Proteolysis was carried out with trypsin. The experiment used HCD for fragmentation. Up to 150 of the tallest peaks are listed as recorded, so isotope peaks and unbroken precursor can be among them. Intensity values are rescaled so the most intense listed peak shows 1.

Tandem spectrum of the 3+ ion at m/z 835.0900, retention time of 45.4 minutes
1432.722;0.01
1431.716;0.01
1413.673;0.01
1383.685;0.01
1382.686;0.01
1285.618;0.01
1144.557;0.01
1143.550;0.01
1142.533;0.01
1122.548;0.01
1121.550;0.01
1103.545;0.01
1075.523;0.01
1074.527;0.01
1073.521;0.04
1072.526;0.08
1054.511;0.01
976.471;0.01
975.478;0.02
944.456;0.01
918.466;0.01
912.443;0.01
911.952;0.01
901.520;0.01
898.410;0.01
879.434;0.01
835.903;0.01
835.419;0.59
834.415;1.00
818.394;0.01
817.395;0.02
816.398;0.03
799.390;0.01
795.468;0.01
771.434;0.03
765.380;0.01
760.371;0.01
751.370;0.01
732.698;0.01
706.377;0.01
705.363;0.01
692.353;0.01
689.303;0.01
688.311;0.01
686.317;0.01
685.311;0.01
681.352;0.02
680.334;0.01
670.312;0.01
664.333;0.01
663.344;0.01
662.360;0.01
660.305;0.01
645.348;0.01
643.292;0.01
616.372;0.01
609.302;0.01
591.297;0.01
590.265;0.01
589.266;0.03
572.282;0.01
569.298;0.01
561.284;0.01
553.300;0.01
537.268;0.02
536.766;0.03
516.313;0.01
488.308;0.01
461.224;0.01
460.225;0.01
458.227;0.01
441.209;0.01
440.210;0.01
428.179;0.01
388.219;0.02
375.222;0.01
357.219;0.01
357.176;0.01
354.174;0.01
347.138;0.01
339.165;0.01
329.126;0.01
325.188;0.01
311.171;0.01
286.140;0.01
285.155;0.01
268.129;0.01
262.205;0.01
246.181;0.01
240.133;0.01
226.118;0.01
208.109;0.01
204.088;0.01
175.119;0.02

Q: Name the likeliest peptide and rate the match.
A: (+42.01)-DKAPVQPQQSPAAAPGGTDEKPSGK
Assignment confidence: near certain, 99%

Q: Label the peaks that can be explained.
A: 388.219 = y4; 516.313 = y5; 645.348 = y6; 760.371 = y7; 918.466 = y9; 975.478 = y10; 1072.526 = y11; 536.766 = y11++; 1143.550 = y12; 572.282 = y12++; 1285.618 = y14; 1382.686 = y15; 799.390 = y17++; 911.952 = y19++; 286.140 = b2; 357.176 = b3; 553.300 = b5; 681.352 = b6; 1121.550 = b10; 561.284 = b10++; 1431.716 = b14; 1054.511 = y11-H2O; 268.129 = b2-H2O; 339.165 = b3-H2O; 663.344 = b6-H2O; 664.333 = b6-NH3; 1103.545 = b10-H2O; 226.118 = int. QP; 240.133 = int. PAA; 311.171 = int. PAAA; 325.188 = int. PVQ; 354.174 = int. QPQ; 428.179 = int. PGGTD; 441.209 = int. PQQS; 609.302 = int. PQQSPA; 537.268 = y11++ M+1; 1073.521 = y11 M+1; 1074.527 = y11 M+2; 1075.523 = y11 M+3; 1122.548 = b10 M+1; 1144.557 = y12 M+1; 1383.685 = y15 M+1; 1432.722 = b14 M+1

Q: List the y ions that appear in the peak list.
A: y4, y5, y6, y7, y9, y10, y11, y12, y14, y15, y17 and y19.